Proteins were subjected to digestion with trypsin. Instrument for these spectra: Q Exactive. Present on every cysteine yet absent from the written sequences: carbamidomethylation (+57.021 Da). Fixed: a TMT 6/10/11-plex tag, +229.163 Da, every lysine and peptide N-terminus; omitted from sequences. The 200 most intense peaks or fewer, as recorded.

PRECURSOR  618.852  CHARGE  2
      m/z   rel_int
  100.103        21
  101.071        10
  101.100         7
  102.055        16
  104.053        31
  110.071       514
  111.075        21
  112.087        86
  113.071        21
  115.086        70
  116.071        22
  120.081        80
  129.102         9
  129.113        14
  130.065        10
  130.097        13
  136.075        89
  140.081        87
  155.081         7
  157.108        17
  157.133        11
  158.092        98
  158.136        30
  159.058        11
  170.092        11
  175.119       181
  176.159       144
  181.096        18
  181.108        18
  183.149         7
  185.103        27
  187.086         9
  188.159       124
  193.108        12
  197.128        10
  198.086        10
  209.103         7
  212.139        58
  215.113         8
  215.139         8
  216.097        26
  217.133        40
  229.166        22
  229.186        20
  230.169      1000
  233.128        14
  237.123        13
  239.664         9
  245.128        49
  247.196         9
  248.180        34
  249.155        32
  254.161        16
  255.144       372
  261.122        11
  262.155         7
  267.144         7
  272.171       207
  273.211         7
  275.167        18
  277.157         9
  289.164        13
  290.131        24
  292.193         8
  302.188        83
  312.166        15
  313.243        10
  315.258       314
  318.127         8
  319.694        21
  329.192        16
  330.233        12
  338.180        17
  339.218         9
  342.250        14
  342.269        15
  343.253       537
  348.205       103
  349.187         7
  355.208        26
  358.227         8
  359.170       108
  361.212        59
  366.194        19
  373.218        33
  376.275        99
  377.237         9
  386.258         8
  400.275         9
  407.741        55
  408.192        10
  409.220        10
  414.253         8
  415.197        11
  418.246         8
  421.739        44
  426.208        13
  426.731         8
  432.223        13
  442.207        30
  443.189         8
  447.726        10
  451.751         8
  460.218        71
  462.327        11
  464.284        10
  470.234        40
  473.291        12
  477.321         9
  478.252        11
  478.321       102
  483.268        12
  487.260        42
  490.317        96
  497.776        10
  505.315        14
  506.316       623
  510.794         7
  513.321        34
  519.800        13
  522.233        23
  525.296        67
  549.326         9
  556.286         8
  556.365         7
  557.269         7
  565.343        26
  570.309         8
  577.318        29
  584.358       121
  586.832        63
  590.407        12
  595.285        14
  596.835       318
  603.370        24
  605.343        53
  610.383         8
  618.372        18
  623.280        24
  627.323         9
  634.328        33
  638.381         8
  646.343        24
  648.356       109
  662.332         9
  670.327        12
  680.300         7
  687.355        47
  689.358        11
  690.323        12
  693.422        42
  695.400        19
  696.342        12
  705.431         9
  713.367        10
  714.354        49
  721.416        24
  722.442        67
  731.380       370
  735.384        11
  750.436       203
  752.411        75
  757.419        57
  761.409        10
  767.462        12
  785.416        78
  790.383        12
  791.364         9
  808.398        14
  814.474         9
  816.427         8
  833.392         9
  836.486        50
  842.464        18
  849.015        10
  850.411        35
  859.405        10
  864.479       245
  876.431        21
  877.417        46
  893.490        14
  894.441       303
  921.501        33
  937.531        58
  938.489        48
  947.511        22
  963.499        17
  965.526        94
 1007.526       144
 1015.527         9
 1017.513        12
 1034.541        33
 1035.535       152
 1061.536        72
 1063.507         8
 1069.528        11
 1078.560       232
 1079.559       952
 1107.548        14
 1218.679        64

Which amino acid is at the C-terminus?
R, that is, arginine.

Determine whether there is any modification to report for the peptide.
No reportable modification.

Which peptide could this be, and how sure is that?
LYPFNTPR
Match probability: 99%

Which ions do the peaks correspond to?
112.09 = imm. R-NH3, 120.08 = imm. F, 129.11 = imm. R, 136.08 = imm. Y, 157.11 = y1-H2O, 158.09 = y1-NH3, 175.12 = y1, 230.17 = tag ion, 254.16 = y2-H2O, 255.14 = y2-NH3, 272.17 = y2, 315.26 = a1, 343.25 = b1, 355.21 = y3-H2O, 359.17 = internal PFN, 366.19 = y6^2+, 373.22 = y3, 408.19 = internal YPF, 447.73 = y7^2+, 460.22 = internal PFNT, 470.23 = y4-NH3, 478.32 = a2, 487.26 = y4, 506.32 = b2, 522.23 = internal YPFN, 557.27 = internal PFNTP, 603.37 = b3, 634.33 = y5, 713.37 = y6-H2O, 714.35 = y6-NH3, 722.44 = a4, 731.38 = y6, 750.44 = b4, 836.49 = a5, 864.48 = b5, 876.43 = y7-H2O, 877.42 = y7-NH3, 894.44 = y7, 937.53 = a6, 947.51 = b6-H2O, 965.53 = b6

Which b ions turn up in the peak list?
b1, b2, b3, b4, b5 and b6.